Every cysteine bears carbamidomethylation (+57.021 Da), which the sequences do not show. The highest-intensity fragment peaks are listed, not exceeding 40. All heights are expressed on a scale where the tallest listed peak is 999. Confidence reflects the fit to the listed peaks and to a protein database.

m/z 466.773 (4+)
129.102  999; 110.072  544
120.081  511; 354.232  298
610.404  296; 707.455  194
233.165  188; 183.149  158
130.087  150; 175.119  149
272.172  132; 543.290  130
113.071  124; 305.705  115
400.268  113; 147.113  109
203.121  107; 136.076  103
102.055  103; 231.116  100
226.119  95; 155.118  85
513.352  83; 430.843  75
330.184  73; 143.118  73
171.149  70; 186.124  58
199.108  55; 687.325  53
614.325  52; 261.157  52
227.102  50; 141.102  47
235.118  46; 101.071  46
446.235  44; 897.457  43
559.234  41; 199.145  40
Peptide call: FIKGEEDKPLPPIKPR
Confidence in the match: fairly high
Could also be: none
Chemical formula: C87H142N22O23
Protein: AT-rich interactive domain-containing protein 5B (ARID5B, Q14865)
Position in protein: 408-423
Precursor neutral mass: 1863.063 Da
Stretches of unproven order: F1-I2, K3-L10
What each peak is: 102.055 immonium E, 120.081 immonium F, 175.119 y1+, 186.124 b3-H2O++, 233.165 a2+, 261.157 b2+, 272.172 y2+, 305.705 y5++, 354.232 y6++, 400.268 y3+, 513.352 y4+, 610.404 y5+, 707.455 y6+

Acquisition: The biological material was derived from Homo sapiens. Experimental condition: material: fibroblast cells; treatment: interleukin 1-beta; extract: nuclear protein fraction; method: data-dependent LC-MS/MS, Q Exactive, label-free. Enzymatic digestion was performed using trypsin. Frag. method: HCD.